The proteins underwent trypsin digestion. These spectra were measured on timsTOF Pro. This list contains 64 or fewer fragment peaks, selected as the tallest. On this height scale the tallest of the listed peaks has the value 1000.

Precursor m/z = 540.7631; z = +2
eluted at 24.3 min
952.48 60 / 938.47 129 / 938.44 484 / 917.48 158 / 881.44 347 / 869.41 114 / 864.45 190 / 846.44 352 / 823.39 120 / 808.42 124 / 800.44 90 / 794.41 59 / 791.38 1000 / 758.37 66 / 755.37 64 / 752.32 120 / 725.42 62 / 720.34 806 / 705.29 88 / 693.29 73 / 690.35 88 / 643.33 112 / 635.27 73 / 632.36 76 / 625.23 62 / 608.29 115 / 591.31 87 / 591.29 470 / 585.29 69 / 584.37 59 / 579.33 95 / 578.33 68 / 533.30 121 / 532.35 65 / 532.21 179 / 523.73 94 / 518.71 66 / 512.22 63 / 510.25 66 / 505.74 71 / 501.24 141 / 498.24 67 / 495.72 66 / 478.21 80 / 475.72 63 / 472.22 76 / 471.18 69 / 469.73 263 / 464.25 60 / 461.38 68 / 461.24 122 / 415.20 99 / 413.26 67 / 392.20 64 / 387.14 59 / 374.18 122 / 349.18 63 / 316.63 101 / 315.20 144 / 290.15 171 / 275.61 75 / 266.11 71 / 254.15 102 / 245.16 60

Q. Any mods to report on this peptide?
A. No, there is none to report.

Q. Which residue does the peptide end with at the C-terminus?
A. Lysine, i.e. K.

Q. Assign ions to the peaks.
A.
349.18  y3 +SDK
478.21  y4 +E
591.29  y5 +I
720.34  y6 +E
791.38  y7 +A
938.44  y8 +F
469.73  y8 2+
290.15  b3 +AAF
472.22  b5-H2O
461.24  internal FAEI

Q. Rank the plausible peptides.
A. AAFAEIESDK 99%

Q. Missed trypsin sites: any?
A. Missed cleavages: none.

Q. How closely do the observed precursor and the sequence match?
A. Theoretical m/z = 540.7640, thus error = -1.7 ppm.